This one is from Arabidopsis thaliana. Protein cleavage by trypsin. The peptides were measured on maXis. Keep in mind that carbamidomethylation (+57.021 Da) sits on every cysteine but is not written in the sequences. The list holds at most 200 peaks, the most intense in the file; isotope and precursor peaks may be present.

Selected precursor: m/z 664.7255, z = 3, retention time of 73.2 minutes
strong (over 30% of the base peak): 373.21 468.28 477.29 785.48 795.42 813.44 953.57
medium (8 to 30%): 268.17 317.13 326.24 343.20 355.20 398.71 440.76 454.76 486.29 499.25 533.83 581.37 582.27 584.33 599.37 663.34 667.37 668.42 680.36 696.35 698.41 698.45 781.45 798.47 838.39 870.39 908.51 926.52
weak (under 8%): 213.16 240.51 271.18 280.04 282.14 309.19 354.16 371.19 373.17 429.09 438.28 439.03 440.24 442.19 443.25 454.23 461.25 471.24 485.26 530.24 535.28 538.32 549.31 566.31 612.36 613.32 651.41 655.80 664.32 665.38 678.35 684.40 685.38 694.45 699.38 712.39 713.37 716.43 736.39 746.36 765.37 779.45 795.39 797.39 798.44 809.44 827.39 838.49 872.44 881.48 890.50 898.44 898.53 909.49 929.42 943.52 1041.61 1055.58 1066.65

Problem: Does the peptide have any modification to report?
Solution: Modifications to report: none.

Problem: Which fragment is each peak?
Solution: b2 = 213.16; VII internal = 326.24; LQT internal = 343.20; y3-H2O = 355.20; ELQ internal = 371.19; y3 = 373.21; y4-H2O = 468.28; b4 = 471.24; y9++ = 477.29; LEEL internal = 485.26; y4 = 486.29; y10++ = 533.83; b5-H2O = 566.31; y5-H2O = 581.37; b5 = 584.33; y5 = 599.37; a6 = 684.40; y6 = 698.45; b6 = 712.39; y7 = 785.48; b7-H2O = 795.42; b7 = 813.44; y8-H2O = 838.49; y16++ = 890.50; a8 = 898.53; b8-H2O = 908.51; b8-NH3 = 909.49; b8 = 926.52; y9 = 953.57; y10 = 1066.65

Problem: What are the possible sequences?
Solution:
#1 VLEELQTLLPASVIIPEK	99%

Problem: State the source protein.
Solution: WD repeat-containing protein 26 homolog (WDR26, Q9FNN2), residues 205 to 222 (shared; other genes: 2).

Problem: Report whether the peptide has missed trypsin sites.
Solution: There are none.

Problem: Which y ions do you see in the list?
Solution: y3, y4, y5, y6, y7, y9, y10 and y16.